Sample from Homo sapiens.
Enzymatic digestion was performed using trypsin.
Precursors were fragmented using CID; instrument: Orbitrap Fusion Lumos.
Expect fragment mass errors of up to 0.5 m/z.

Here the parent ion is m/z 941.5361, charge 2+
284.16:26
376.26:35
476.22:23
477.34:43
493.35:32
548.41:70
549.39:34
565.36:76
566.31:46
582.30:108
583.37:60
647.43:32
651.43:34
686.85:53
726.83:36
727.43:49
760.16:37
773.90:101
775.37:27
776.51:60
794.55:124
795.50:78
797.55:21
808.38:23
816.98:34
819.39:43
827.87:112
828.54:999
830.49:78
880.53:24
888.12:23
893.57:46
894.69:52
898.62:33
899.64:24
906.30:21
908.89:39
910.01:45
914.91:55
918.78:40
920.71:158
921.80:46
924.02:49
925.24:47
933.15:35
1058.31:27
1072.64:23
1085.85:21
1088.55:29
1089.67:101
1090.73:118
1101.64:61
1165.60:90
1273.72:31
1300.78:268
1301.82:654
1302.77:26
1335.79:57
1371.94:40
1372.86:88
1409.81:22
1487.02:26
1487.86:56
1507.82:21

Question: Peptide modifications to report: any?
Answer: Yes, the peptide bears a TMT 6/10/11-plex tag on K16.

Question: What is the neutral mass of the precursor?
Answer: 1881.058 Da, the result of (m/z minus 1.00728) times 2.

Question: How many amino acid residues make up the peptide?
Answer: The peptide has 16 residues.

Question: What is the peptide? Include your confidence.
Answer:
1. LNPADAPNPVVFVATK(tmt) (99%)

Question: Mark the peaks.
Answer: 376.26: y_1+, 477.34: y_2+, 493.35: b_5-H2O+, 548.41: y_3+, 549.39: y_3+ iso1, 565.36: b_6-NH3+, 582.30: b_6+, 647.43: y_4+, 775.37: b_8-H2O+, 794.55: y_5+, 795.50: y_5+ iso1, 827.87: y_14++, 893.57: y_6+, 1072.64: y_8-NH3+, 1088.55: b_11+, 1089.67: y_8+, 1300.78: y_10+, 1371.94: y_11+

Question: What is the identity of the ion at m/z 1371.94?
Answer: That peak, m/z 1371.94, is y_11+: the last 11 residues (APNPVVFVATK), charge 1+.

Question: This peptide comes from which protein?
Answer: Metastasis-associated protein MTA2 (MTA2, O94776), residues 596 to 611.